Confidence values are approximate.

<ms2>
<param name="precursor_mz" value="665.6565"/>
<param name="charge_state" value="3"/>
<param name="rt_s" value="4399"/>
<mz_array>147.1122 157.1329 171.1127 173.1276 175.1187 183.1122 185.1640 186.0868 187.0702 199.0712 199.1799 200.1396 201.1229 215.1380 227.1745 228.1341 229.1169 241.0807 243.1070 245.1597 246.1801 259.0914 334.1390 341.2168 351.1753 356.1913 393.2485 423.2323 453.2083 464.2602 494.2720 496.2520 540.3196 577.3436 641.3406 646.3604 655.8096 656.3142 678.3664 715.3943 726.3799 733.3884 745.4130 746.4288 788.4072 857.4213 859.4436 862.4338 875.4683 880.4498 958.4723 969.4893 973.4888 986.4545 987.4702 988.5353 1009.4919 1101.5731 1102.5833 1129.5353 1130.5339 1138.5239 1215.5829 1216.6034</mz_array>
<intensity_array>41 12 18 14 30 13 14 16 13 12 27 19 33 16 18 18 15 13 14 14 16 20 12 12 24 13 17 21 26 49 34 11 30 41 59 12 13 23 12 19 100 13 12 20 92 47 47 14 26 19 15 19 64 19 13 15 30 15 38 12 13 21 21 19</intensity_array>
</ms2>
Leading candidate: NVHLISSEEEMGEFFVK
Chance of being right: 99%
Other candidates: n/a
Modifications: none; Formula: C89H135N21O29S; Precursor error: +1.1 ppm; From protein: Transferrin (A0A7M7QMN1); Protein positions: 527-543; Protein's organism: Nasonia vitripennis; Measured neutral mass: 1993.948 Da; Order taken from the database: N1-H3, S6-E8, G12-E13
Ions assigned: 726.3799 is y6, 464.2602 is b4, 857.4213 is y7, 147.1122 is y1, 577.3436 is b5, 540.3196 is y4, 1009.4919 is b9, 351.1753 is b3, 1138.5239 is b10, 880.4498 is b8, 986.4545 is y8, 393.2485 is y3, 246.1801 is y2, 862.4338 is b8-H2O, 334.1390 is internal GEF, 646.3604 is b6-H2O

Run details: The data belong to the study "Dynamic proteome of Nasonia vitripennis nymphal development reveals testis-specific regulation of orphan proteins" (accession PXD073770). This sample is of Nasonia vitripennis origin. The peptides come from proteins digested with trypsin. The mass spectrometer used for acquisition was Q Exactive HF.